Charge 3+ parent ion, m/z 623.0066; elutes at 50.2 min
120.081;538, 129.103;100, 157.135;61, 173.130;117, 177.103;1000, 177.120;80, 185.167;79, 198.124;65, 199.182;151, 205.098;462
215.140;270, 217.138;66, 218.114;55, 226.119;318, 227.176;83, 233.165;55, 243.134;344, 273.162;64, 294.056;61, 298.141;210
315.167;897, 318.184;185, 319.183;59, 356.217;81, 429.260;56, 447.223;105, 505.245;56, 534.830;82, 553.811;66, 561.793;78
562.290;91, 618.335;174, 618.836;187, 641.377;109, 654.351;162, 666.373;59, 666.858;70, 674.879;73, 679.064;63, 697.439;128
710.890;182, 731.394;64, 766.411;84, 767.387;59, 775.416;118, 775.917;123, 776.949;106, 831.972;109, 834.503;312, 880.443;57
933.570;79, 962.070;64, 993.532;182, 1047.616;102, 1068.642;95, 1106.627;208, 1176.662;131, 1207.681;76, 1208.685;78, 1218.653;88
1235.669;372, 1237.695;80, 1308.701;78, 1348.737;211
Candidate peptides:
  GFIEIMENVHRLLPQA - 99%
Elemental formula: C84H135N23O23S
Calculated monoisotopic mass: 1865.9822 Da
Precursor error: +8.4 ppm
Bond coverage: 11 of 15
Observed mass: 1865.998 Da
Cleavage: one end was not made by the enzyme
Order not fixed by the main ion series: G1-F2, R11-L13, Q15-A16
Assigned peaks:
120.081 → F immonium
177.103 → a2
198.124 → PQ-CO internal
199.182 → LL-CO internal
205.098 → b2
215.140 → IE-CO internal
218.114 → y2
226.119 → PQ internal
227.176 → LL internal
243.134 → IE internal
298.141 → y3-NH3
315.167 → y3
318.184 → b3
356.217 → IEI internal
447.223 → b4
654.351 → y11 2+
697.439 → y6
710.890 → y12 2+
766.411 → y13-H2O 2+
775.416 → y13 2+
775.917 → y13 2+ isotope
831.972 → y14 2+
834.503 → y7
933.570 → y8
1047.616 → y9
1176.662 → y10

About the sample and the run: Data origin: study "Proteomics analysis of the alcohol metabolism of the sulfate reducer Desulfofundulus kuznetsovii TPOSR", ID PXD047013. Sample: Desulfofundulus sp. TPOSR. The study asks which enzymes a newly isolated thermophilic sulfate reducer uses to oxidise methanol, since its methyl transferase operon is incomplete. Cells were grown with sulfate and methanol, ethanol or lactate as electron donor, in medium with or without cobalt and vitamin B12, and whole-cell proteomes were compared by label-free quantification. Recorded for this sample: strain: TPOSR (DSM 110707); genome: GCF_011393055.1; material: cells; treatment: lactate (20 mM) as electron donor; time: mid-exponential phase. Cleaved with trypsin. How were the spectra acquired? On Orbitrap Exploris 480, using HCD.